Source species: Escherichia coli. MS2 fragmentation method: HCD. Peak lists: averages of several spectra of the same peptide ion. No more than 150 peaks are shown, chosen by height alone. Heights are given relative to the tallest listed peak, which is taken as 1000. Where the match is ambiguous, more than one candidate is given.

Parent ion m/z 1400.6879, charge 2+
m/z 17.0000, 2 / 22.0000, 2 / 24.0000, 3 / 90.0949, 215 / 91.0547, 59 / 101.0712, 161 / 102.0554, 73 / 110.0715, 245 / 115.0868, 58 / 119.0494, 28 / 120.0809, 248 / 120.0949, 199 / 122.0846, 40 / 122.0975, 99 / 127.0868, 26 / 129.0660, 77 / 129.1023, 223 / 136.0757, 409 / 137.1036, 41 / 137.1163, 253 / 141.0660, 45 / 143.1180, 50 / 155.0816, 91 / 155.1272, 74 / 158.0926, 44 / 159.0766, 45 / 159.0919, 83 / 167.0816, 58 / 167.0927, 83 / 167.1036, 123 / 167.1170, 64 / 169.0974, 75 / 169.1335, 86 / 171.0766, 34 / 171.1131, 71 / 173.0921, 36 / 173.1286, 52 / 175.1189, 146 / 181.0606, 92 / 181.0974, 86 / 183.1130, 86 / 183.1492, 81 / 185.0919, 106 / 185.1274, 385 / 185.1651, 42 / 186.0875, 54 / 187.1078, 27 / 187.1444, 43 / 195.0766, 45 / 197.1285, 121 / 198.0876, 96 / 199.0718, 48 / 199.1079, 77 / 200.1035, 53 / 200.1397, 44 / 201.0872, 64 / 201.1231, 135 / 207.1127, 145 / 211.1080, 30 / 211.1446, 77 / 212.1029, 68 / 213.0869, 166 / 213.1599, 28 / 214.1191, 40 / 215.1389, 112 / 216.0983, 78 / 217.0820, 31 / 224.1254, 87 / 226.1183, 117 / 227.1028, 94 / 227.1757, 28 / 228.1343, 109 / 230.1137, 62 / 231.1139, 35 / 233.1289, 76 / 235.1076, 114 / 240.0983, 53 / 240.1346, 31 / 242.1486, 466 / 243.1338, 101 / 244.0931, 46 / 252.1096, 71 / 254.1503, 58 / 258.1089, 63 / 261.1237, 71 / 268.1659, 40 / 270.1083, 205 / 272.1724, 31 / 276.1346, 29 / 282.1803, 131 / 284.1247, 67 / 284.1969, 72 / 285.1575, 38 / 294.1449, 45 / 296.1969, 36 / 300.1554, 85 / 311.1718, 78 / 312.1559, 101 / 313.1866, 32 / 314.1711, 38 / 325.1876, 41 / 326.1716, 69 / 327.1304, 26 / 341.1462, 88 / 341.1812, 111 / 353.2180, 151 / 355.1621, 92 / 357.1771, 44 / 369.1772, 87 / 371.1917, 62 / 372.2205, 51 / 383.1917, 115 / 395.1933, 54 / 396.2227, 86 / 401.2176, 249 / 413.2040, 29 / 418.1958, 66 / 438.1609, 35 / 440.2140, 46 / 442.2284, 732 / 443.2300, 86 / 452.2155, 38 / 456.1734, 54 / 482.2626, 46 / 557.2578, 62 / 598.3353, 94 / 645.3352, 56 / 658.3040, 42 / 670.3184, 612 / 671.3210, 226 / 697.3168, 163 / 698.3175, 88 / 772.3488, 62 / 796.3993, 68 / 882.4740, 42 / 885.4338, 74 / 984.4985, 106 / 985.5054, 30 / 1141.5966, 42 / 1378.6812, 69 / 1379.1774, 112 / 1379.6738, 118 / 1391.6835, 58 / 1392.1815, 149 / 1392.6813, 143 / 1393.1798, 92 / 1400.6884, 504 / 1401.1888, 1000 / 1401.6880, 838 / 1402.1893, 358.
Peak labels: 185.1274 is y1 | 242.1486 is y2 | 371.1917 is y3 | 442.2284 is y4 | 557.2578 is y5 | 658.3040 is y6 | 772.3488 is y7 | 885.4338 is y8 | 984.4985 is y9 | 235.1076 is b2 | 401.2176 is b3 | 670.3184 is b6 | 882.4740 is b8 | 167.1170 is y1-H2O | 207.1127 is a2 | 1391.6835 is precursor-H2O(2+) | 1392.1815 is precursor-NH3(2+) | 1400.6884 is precursor(2+) | 240.0983 is internal AEG-H2O | 258.1089 is internal AEG | 270.1083 is internal PGD | 369.1772 is internal PGDV | 482.2626 is internal PGDVL | 101.0712 is immonium Q | 102.0554 is immonium E | 136.0757 is immonium Y | 443.2300 is y4 iso1 | 671.3210 is b6 iso1 | 985.5054 is y9 iso1 | 1392.6813 is precursor-NH3(2+) iso1 | 1393.1798 is precursor-NH3(2+) iso2 | 1401.1888 is precursor(2+) iso1 | 1401.6880 is precursor(2+) iso2 | 1402.1893 is precursor(2+) iso3
Putative peptide: AYR[Label:13C(6)15N(4)]PGDVLTTMSGQTVEVLNTDAEGR[Label:13C(6)15N(4)] (prob. 90%)
Modified residues: a heavy SILAC label on R3 and a heavy SILAC label on R26 | Explained intensity: 47% | Backbone bonds with an ion: 13 of 25 | Species: Escherichia coli | Stretches of unproven order: A1-Y2, P4-D6, V7-L8, T9-E17